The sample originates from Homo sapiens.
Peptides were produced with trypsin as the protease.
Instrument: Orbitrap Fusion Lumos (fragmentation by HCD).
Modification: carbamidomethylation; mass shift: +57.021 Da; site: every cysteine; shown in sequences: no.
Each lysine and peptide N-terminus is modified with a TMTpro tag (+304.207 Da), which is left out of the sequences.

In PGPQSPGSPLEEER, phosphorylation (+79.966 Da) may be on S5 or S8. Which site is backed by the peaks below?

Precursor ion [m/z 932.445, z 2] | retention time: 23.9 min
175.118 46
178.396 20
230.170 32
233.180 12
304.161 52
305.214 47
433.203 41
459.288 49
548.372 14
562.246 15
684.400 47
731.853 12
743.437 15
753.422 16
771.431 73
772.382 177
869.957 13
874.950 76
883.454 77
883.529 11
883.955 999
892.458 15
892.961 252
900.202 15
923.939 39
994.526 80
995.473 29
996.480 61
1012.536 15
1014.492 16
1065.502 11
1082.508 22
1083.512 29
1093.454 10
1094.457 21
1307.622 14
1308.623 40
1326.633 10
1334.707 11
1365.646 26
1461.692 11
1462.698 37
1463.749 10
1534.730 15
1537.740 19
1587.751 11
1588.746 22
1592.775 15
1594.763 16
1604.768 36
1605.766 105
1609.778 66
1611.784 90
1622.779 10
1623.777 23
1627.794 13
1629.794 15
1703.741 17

The residue carrying it is S8: PGPQSPGS[Phospho]PLEEER. Take b5 at 771.431 and y9 at 1093.454: this evidence fits S8 and not S5.

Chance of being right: 0.99
Annotated peaks:
| m/z | ion |
|---|---|
| 175.118 | y1 |
| 304.161 | y2 |
| 433.203 | y3 |
| 562.246 | y4 |
| 772.382 | y6 |
| 1093.454 | y9 |
| 459.288 | b2 |
| 684.400 | b4 |
| 771.431 | b5 |
| 995.473 | y9-H3PO4 |
| 1082.508 | y10-H3PO4 |
| 1307.622 | y12-H3PO4 |
| 753.422 | b5-H2O |
| 994.526 | b8-H3PO4 |
| 743.437 | a5 |
| 883.454 | parent-H3PO4++ |
| 305.214 | tag ion |
| 1083.512 | y10-H3PO4 iso1 |